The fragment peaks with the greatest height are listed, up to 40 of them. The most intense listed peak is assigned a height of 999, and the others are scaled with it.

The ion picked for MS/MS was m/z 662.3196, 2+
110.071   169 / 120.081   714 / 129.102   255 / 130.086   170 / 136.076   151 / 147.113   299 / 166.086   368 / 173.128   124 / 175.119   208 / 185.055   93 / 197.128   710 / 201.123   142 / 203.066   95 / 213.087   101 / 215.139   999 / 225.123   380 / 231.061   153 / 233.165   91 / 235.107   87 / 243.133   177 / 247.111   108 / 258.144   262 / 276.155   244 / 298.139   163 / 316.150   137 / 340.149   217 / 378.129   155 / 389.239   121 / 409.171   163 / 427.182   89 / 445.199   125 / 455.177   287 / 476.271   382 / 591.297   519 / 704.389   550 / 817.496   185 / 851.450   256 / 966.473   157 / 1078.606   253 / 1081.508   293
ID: ELDDFIDSLEK
Chance of being right: 0.99
Next best: n/a
Error: +0.4 ppm
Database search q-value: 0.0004
Labelled peaks: 215.139 (a2) | 120.081 (immonium F) | 591.297 (y5) | 476.271 (y4) | 225.123 (b2-H2O) | 147.113 (y1) | 1081.508 (y9) | 455.177 (b4-H2O) | 258.144 (y2-H2O) | 851.450 (y7) | 129.102 (y1-H2O) | 276.155 (y2) | 340.149 (b3-H2O) | 243.133 (b2) | 130.086 (y1-NH3) | 298.139 (internal IDS-H2O) | 966.473 (y8) | 378.129 (internal DDF) | 231.061 (internal DD) | 201.123 (internal SL) | 316.150 (internal IDS) | 173.128 (internal SL-CO) | 389.239 (y3) | 203.066 (internal DS) | 185.055 (internal DS-H2O)

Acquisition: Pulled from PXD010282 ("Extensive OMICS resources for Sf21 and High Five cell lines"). Species in the dataset: Spodoptera frugiperda and Trichoplusia ni. Recorded for this sample: strain: Sf21; material: cells; extract: tryptic peptides, high pH reversed-phase prefractionated; method: MaxQuant Andromeda peak list, HCD FTMS. The peptides result from digestion with trypsin. Note that fragments of known charge are reported as if singly charged.